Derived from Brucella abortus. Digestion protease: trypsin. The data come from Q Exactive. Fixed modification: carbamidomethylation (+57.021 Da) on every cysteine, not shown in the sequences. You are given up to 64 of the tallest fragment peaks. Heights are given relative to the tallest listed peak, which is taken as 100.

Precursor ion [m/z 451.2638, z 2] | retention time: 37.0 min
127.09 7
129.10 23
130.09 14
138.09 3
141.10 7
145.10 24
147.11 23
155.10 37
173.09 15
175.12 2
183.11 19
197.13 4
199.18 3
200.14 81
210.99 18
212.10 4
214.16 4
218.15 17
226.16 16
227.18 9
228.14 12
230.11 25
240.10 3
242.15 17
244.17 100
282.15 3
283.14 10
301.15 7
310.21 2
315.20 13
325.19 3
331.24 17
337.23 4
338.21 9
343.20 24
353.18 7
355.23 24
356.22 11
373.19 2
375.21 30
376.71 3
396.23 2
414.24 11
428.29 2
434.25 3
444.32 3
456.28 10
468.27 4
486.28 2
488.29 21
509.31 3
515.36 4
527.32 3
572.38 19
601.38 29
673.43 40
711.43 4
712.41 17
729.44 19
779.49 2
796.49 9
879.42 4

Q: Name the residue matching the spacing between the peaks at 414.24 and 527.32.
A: The peaks are 113.08 apart, matching leucine or isoleucine (L/I) with residue mass 113.08.

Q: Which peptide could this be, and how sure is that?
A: ATQLLMPK (confident)

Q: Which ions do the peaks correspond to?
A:
y1-NH3 130.09
a2 145.10
y1 147.11
b2 173.09
y2-H2O 226.16
y2 244.17
b3-H2O 283.14
b3 301.15
int TQL-H2O 325.19
int TQL 343.20
int QLL 355.23
y3 375.21
b4-H2O 396.23
b4 414.24
int TQLL 456.28
int QLLM 486.28
y4 488.29
b5-H2O 509.31
b5 527.32
y5 601.38
y6-NH3 712.41
y6 729.44
Likely interfering peptide: NLTGAIIAK (2+), giving y2 218.15, b2 228.14, y3 331.24, y4 444.32, y5 515.36, y6 572.38, y7 673.43